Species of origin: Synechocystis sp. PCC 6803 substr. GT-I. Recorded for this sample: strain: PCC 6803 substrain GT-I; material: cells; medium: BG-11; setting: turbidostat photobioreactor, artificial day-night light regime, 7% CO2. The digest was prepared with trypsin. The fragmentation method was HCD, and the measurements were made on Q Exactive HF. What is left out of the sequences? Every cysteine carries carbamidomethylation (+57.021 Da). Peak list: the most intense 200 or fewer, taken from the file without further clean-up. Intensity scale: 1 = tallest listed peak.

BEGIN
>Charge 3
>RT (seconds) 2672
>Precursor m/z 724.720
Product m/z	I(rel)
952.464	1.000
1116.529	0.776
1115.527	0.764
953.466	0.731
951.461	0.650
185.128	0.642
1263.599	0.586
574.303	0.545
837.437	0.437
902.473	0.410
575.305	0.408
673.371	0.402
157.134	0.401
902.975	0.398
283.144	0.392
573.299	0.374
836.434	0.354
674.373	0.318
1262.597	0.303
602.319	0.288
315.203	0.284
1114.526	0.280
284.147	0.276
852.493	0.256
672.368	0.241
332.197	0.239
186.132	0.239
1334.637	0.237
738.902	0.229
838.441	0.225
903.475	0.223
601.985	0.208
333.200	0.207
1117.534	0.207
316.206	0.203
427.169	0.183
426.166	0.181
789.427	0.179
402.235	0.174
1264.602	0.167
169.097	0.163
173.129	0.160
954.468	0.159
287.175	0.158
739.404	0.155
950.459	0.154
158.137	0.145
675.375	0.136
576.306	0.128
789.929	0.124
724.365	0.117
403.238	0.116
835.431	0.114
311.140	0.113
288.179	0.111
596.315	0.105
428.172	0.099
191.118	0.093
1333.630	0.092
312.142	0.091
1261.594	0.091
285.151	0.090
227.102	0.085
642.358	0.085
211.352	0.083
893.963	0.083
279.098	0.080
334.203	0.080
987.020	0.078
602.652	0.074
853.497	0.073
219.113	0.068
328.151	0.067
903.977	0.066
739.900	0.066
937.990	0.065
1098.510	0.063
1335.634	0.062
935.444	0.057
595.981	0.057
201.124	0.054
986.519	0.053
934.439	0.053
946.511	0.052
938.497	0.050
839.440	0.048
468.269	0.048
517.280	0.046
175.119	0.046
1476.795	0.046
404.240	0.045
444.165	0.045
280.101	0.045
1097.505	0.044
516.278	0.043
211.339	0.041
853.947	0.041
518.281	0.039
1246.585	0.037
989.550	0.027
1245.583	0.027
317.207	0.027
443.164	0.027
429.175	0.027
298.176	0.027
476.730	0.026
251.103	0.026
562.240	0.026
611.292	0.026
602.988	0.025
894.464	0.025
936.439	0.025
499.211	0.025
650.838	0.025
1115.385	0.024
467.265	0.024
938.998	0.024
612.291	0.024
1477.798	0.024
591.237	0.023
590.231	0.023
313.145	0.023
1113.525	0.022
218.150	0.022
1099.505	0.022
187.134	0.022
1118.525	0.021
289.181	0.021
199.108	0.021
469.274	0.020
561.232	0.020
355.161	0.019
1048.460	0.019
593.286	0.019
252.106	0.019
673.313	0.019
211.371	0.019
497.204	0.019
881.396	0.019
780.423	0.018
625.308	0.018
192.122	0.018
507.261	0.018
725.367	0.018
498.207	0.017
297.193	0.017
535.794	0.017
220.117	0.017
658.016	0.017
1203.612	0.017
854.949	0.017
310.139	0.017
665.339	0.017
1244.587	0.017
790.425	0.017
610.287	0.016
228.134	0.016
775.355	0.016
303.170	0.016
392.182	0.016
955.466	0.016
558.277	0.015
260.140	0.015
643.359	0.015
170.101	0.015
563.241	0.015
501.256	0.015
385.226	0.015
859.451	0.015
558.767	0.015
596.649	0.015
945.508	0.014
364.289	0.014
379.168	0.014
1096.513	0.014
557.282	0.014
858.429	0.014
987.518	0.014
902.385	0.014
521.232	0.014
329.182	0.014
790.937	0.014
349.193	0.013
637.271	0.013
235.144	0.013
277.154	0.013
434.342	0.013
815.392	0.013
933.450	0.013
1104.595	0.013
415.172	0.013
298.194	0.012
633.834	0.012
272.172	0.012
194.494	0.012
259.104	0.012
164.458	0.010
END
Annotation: 175.119 (y1), 642.358 (y5), 852.493 (y7), 989.550 (y8), 633.834 (y10^2), 1476.795 (y12), 738.902 (y12^2), 789.427 (y13^2), 853.947 (y14^2), 902.473 (y15^2), 937.990 (y16^2), 986.519 (y17^2), 658.016 (y17^3), 201.124 (b2), 298.176 (b3), 780.423 (y13-18^2), 893.963 (y15-17^2), 173.129 (a2), 643.359 (y5 M+1), 739.404 (y12^2 M+1), 739.900 (y12^2 M+2), 789.929 (y13^2 M+1), 790.425 (y13^2 M+2), 853.497 (y7 M+1), 894.464 (y15-17^2 M+1), 902.975 (y15^2 M+1), 903.475 (y15^2 M+2), 903.977 (y15^2 M+3), 938.497 (y16^2 M+1), 938.998 (y16^2 M+2), 987.020 (y17^2 M+1), 987.518 (y17^2 M+2), 1477.798 (y12 M+1)
Candidate: SLPAPETPLYNHPLPQLER - 90%
Modifications: none; Elemental formula: C99H154N26O29; Theoretical neutral mass: 2171.1375 Da; Cleavages seen: 11 of 18; Source protein: Ssr3188 protein (ssr3188, P73653); Neutral mass: 2171.138 Da; Order not fixed by the main ion series: S1-L2, P8-L9, Y10-N11, P13-L14, P15-E18